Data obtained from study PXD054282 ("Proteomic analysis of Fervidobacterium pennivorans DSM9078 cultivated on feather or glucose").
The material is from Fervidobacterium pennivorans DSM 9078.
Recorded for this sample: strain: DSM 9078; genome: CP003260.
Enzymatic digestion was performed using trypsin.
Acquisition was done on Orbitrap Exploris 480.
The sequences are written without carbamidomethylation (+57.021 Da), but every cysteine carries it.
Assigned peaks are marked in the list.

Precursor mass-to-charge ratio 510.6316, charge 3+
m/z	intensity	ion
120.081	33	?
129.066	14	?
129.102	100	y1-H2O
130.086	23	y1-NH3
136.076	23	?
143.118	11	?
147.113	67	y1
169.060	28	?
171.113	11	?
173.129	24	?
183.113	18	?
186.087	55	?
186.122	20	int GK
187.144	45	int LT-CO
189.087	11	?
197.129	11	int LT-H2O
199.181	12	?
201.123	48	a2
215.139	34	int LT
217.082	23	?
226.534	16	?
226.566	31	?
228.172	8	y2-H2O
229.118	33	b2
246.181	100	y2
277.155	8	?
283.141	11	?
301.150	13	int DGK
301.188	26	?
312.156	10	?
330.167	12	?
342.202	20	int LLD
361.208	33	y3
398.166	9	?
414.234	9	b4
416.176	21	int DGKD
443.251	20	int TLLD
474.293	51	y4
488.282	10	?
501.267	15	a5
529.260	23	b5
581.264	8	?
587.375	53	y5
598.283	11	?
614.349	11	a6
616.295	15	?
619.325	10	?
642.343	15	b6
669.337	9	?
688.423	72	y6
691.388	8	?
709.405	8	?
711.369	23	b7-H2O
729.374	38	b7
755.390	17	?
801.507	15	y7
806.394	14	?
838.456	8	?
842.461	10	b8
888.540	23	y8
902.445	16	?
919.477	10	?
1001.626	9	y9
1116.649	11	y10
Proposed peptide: LDGKDISLTLLDVK (confidence 99%)
PTMs: none
Calculated mass: 1528.8712 Da
Precursor mass error: +1.1 ppm
Explained intensity: 65%
Bond coverage: 11 of 13
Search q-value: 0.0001
Source protein: Pseudouridine synthase (Ferpe_1038, H9UCA2)
Protein positions: 220-233
Organism: Fervidobacterium pennivorans
Precursor neutral mass: 1528.873 Da
Order not fixed by the main ion series: L1-D2, G3-K4